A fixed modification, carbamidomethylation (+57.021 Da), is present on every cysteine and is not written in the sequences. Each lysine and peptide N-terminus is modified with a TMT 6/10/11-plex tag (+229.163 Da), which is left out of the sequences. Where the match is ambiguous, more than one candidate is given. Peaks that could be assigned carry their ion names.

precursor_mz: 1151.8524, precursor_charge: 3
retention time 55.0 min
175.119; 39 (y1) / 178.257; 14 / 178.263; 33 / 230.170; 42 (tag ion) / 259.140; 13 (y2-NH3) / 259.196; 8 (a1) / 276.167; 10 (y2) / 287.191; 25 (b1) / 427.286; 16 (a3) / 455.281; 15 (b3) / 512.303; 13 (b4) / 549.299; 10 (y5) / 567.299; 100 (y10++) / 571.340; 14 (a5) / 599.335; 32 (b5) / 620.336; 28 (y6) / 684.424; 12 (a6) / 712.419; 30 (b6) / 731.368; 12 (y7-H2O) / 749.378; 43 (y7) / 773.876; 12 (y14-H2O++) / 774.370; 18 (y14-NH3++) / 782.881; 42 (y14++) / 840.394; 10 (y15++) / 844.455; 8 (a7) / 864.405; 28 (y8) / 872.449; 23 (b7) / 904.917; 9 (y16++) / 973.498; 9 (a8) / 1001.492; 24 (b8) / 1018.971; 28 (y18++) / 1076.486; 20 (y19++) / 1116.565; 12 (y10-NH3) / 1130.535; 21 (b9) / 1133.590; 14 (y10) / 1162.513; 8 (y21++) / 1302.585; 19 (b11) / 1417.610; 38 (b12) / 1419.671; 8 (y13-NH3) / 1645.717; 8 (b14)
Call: GPAGSLCEEGDDVEEDQTSDLRDEASSVTR (confidence 0.99)
Modified residues: only the fixed ones | Molecular formula: C134[13C]4H222N39[15N]O61S | Theoretical neutral mass: 3452.5324 Da | Precursor error: +0.8 ppm | Intensity explained: 95% | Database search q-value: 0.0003

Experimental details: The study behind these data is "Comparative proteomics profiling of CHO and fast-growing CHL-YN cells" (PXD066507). This sample is of Cricetulus griseus origin. Sample conditions: tmt channels: CHO-K1-IgG cells, CHL-YN-IgG cells, lung tissue (triplicates); fraction: 23. Proteins were proteolysed with trypsin. Fragmentation was carried out by HCD, with Orbitrap Fusion Lumos as the instrument.